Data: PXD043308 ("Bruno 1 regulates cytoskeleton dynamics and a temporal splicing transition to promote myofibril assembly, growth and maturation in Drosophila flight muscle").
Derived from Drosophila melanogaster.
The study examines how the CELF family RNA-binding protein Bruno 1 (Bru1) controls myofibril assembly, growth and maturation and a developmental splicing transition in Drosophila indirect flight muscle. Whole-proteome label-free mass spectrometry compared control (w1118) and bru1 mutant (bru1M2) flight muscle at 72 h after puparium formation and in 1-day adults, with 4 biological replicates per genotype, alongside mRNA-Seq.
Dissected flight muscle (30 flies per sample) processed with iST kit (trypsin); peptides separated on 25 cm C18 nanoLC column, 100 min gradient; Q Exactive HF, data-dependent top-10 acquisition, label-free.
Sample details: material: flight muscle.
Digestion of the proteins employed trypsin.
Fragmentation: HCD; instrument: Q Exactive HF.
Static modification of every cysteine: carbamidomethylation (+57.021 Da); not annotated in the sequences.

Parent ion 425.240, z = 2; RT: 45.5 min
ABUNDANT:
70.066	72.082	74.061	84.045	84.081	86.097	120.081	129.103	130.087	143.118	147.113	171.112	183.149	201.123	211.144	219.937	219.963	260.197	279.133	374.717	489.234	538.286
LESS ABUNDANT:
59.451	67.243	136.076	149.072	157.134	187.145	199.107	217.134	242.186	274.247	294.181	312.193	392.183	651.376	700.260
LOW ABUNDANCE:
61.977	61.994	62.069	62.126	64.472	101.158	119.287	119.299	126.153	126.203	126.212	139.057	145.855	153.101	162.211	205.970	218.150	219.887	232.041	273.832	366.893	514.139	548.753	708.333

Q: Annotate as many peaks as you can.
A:
y1+ 147.113
y2+ 260.197
y4+ 538.286
y5+ 651.376
y6++ 374.717
b2+ 199.107
b3+ 312.193
y1-H2O+ 129.103
y1-NH3+ 130.087
y2-H2O+ 242.186
b3-H2O+ 294.181
a1+ 74.061
a2+ 171.112
int(PL-CO) 183.149
int(PL) 211.144
int(LYD) 392.183
int(PLYD) 489.234
immonium P 70.066
immonium K-NH3 84.081
immonium L/I 86.097
immonium Y 136.076

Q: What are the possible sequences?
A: TPLYDLK
Confidence in the match: 0.98